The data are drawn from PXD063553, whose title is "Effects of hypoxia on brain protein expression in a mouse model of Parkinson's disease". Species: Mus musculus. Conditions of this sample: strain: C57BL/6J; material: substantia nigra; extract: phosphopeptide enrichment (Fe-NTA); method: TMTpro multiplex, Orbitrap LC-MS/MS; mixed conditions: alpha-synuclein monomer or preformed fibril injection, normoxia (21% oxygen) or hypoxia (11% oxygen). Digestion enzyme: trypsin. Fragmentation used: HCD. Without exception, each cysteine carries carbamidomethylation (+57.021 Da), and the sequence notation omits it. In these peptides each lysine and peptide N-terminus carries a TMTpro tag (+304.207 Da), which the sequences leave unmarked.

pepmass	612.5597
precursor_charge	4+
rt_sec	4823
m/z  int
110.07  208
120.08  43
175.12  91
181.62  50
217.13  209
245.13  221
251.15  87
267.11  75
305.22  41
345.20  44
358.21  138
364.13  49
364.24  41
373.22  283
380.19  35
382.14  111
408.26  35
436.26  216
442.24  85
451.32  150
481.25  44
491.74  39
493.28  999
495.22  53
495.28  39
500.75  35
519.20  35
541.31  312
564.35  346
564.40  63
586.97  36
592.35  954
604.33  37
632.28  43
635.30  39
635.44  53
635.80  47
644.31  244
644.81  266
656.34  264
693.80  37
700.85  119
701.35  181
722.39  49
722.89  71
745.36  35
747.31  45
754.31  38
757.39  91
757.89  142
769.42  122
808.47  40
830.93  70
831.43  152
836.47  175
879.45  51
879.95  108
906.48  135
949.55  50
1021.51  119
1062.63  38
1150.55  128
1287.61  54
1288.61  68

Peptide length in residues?
Length: 18 residues.

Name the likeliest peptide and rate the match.
#1 MGVPFLLHEDHLDVS(ph)PTR, firm, 99%

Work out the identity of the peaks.
175.12 is y1, 373.22 is y3, 754.31 is y6, 436.26 is b1, 493.28 is b2, 592.35 is b3, 836.47 is b5, 949.55 is b6, 1062.63 is b7, 722.39 is b10²⁺, 442.24 is y4-H3PO4, 541.31 is y5-H3PO4, 656.34 is y6-H3PO4, 769.42 is y7-H3PO4, 906.48 is y8-H3PO4, 1021.51 is y9-H3PO4, 1150.55 is y10-H3PO4, 1287.61 is y11-H3PO4, 644.31 is y11-H3PO4²⁺, 700.85 is y12-H3PO4²⁺, 757.39 is y13-H3PO4²⁺, 830.93 is y14-H3PO4²⁺, 879.45 is y15-H3PO4²⁺, 408.26 is a1, 564.35 is a3, 808.47 is a5, 217.13 is int(PF-CO), 245.13 is int(PF), 251.15 is int(LH), 267.11 is int(HE), 358.21 is int(PFL), 364.13 is int(VS(ph)P), 364.24 is int(LLH), 380.19 is int(LHE), 382.14 is int(HED), 495.22 is int(LHED), 519.20 is int(HEDH), 110.07 is immonium H, 120.08 is immonium F, 305.22 is intact tag, 644.81 is y11-H3PO4²⁺ iso1, 701.35 is y12-H3PO4²⁺ iso1, 722.89 is b10²⁺ iso1, 757.89 is y13-H3PO4²⁺ iso1, 1288.61 is y11-H3PO4 iso1

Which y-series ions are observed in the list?
y1, y3 and y6.